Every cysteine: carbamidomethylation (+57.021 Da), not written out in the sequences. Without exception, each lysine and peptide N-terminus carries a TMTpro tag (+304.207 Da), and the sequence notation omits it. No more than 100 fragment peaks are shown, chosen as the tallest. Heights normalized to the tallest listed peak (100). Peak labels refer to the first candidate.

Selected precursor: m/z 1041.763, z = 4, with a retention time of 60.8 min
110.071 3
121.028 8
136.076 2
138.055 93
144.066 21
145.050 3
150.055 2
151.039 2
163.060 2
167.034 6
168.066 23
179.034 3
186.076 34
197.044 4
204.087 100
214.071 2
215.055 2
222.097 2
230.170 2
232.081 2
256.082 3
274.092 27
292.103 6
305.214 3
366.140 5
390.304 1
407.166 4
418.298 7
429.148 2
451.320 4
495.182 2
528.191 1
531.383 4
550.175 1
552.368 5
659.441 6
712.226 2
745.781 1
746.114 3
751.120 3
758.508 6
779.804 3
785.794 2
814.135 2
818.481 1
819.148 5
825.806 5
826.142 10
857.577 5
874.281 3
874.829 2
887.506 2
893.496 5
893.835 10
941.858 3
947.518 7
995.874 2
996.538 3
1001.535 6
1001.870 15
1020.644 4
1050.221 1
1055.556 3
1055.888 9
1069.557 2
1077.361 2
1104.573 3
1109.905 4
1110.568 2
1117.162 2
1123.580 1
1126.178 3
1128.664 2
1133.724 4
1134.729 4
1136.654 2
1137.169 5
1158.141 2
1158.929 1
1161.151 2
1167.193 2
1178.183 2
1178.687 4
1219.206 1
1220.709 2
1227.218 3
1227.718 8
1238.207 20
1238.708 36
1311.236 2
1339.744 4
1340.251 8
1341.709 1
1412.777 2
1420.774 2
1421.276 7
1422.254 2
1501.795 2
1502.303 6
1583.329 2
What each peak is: no ion series assigned
Call: unassigned
Precursor neutral mass: 4163.023 Da

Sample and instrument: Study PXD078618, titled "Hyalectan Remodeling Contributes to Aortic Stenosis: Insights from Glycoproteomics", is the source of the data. The biological material was derived from Homo sapiens. Conditions of this sample: material: aortic valve leaflet; extract: guanidine HCl extract, glycopeptide enriched (HILIC-Z); multiplexed groups: control valve, noncalcified and calcified regions of diseased valve, pooled reference. Digested with trypsin. Mass spectrometer Orbitrap Ascend, fragmentation HCD.